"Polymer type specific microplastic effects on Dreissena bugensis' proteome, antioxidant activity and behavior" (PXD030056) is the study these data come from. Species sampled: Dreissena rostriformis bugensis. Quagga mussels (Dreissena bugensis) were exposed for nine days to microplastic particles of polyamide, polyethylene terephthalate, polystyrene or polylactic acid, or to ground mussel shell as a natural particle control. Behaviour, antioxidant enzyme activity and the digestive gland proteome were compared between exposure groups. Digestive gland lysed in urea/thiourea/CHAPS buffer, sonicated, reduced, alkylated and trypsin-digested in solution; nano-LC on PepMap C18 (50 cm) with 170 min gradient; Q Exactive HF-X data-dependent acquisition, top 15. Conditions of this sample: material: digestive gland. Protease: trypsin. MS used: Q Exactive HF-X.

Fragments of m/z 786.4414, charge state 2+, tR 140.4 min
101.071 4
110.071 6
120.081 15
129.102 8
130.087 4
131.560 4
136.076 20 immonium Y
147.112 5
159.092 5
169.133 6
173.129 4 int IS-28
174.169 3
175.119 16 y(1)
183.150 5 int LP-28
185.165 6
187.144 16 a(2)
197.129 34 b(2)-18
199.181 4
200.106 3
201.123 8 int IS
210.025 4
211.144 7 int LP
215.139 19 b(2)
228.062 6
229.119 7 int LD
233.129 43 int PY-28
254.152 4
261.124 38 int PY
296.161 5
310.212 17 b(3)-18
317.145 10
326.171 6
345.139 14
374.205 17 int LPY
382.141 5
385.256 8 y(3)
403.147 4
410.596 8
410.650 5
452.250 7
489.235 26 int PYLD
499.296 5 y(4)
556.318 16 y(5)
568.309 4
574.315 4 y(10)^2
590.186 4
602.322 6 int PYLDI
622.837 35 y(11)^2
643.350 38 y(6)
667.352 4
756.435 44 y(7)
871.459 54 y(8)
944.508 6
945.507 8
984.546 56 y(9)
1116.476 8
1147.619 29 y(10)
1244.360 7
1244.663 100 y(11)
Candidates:
  LTLPYLDISGNPLR [high, 99%]
Mods: none; Formula: C72H118N18O21; Precursor error: -2.3 ppm; Intensity explained: 78%; Bond coverage: 11 of 13; Source protein: Uncharacterized protein (DPMN_067999, A0A9D3Z0R5); Observed mass: 1570.868 Da; Residues the ladder does not order: L1-T2, P12-L13